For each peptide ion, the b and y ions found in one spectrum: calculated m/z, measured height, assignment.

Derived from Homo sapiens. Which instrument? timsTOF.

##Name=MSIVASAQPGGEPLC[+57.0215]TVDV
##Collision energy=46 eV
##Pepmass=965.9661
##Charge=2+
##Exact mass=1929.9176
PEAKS
332.16 0.59 b3
431.23 0.32 b4
502.27 1.00 b5
589.30 0.58 b6
593.26 0.25 y5
660.34 0.97 b7
788.40 0.71 b8
803.40 0.90 y7
885.45 0.53 b9
1046.48 0.36 y10
1128.54 0.67 b12
1143.54 0.29 y11
1498.70 0.09 b15

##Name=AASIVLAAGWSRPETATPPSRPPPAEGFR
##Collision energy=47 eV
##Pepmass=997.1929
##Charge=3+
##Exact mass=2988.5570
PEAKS
676.34 0.57 y6
697.42 0.49 b8
791.42 0.65 b16++
870.45 0.41 y8
903.96 0.79 y17++
982.52 0.51 b20++
1060.57 1.00 b21++
1408.73 1.00 y13
1409.75 0.38 b14

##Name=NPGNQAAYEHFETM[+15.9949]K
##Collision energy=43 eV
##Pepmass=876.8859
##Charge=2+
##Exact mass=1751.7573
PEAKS
395.20 0.81 y3
511.23 0.37 b5
653.30 0.92 b7
671.31 1.00 y5
808.37 0.39 y6
1100.47 1.00 y8
1242.55 0.92 y10

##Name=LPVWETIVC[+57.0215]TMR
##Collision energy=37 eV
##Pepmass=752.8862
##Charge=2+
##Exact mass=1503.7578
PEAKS
310.21 0.38 b3
496.29 1.00 b4
567.24 0.99 y4
625.33 0.49 b5
666.31 0.85 y5
726.38 0.60 b6
779.39 0.86 y6
880.44 0.48 y7
1009.48 0.47 y8
1195.56 0.55 y9
1294.63 0.61 y10

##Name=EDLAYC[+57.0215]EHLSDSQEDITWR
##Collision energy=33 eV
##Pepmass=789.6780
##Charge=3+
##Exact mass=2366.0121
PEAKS
358.16 0.46 b3
361.20 0.52 y2
429.20 0.43 b4
462.25 0.45 y3
517.75 0.73 y8++
575.33 0.41 y4
592.26 0.39 b5
690.36 0.82 y5
808.37 0.70 y13++
819.40 0.66 y6
839.34 0.92 b14++
888.39 1.00 y14++
896.85 0.63 b15++
947.46 0.95 y7
969.92 0.96 y15++
1005.44 0.87 y16++
1034.49 0.72 y8
1061.98 0.73 y17++
1236.55 0.40 y10

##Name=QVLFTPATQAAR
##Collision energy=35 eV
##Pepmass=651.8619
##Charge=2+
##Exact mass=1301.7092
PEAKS
341.22 0.56 b3
445.25 0.65 y4
488.29 0.24 b4
546.30 0.29 y5
589.33 0.35 b5
617.34 0.29 y6
714.39 1.00 y7
815.44 0.69 y8
858.47 0.29 b8
962.51 0.32 y9
1075.59 0.05 y10

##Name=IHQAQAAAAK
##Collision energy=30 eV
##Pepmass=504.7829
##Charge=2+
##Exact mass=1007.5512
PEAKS
559.32 0.85 y6
578.30 0.87 b5
630.36 1.00 y7
649.34 0.62 b6
758.42 0.75 y8

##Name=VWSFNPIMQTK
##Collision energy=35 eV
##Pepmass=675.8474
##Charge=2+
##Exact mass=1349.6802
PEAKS
507.26 0.64 y4
717.40 1.00 y6
831.44 0.34 y7
978.51 0.13 y8
1065.54 0.60 y9

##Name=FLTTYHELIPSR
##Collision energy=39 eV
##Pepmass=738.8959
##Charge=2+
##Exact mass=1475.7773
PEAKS
261.16 0.26 b2
359.20 0.45 y3
472.29 0.30 y4
585.37 0.39 y5
714.41 0.47 y6
851.47 1.00 y7
892.42 0.17 b7
1005.50 0.38 b8
1014.54 0.83 y8
1215.64 0.07 b10
1216.63 0.48 y10

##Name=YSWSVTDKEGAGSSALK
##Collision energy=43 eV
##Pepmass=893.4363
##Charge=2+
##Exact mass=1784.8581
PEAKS
524.21 0.97 b4
623.28 0.14 b5
690.38 0.99 y8
724.33 0.61 b6
819.42 0.47 y9
967.45 1.00 b8
1062.54 0.86 y11
1262.66 0.73 y13